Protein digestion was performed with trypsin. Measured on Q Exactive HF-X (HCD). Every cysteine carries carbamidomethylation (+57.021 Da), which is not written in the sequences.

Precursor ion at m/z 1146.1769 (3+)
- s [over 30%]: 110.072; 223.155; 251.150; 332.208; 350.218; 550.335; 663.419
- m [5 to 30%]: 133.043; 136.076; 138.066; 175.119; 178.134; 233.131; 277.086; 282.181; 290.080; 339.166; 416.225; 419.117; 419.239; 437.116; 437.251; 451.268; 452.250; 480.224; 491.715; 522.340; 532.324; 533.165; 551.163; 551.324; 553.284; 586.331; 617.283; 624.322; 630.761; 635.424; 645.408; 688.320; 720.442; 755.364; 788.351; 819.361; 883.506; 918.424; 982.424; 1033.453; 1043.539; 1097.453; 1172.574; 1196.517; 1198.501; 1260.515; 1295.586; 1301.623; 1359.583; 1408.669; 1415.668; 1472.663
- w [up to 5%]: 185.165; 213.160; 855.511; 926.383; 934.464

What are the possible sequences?
HLVSLIGYCEENCEM(ox)ILVYDYMAHGTM(ox)R (confidence 99%)

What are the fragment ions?
  175.119 y1 +R
  480.224 y4 +GTM(ox)
  617.283 y5 +H
  688.320 y6 +A
  819.361 y7 +M
  982.424 y8 +Y
  491.715 y8(2+)
  1097.453 y9 +D
  1260.515 y10 +Y
  630.761 y10(2+)
  1359.583 y11 +V
  1472.663 y12 +L
  251.150 b2 +HL
  350.218 b3 +V
  437.251 b4 +S
  550.335 b5 +L
  663.419 b6 +I
  720.442 b7 +G
  883.506 b8 +Y
  1043.539 b9 +C
  1172.574 b10 +E
  1301.623 b11 +E
  1415.668 b12 +N
  788.351 b13(2+) +C
  926.383 b15(2+) +EM(ox)
  416.225 y4-64
  553.284 y5-64
  624.322 y6-64
  755.364 y7-64
  918.424 y8-64
  1033.453 y9-64
  1196.517 y10-64
  1295.586 y11-64
  1408.669 y12-64
  419.239 b4-18
  532.324 b5-18
  645.408 b6-18
  223.155 a2
  522.340 a5
  635.424 a6
  855.511 a8
  185.165 LV-28 internal
  213.160 LV internal
  277.086 EM(ox) internal
  290.080 CE internal
  437.116 CEM(ox) internal
  533.165 CEEN internal
  551.163 NCEM(ox) internal
  110.072 H immonium
  133.043 C(cam) immonium
  136.076 Y immonium

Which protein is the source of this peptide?
Receptor-like protein kinase FERONIA (FER, Q9SCZ4), residues 592 to 619 (not unique: other genes encoding it, 4).

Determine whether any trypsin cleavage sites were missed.
There are none.

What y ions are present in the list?
y1, y4, y5, y6, y7, y8, y9, y10, y11 and y12.

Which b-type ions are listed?
b2, b3, b4, b5, b6, b7, b8, b9, b10, b11, b12, b13 and b15.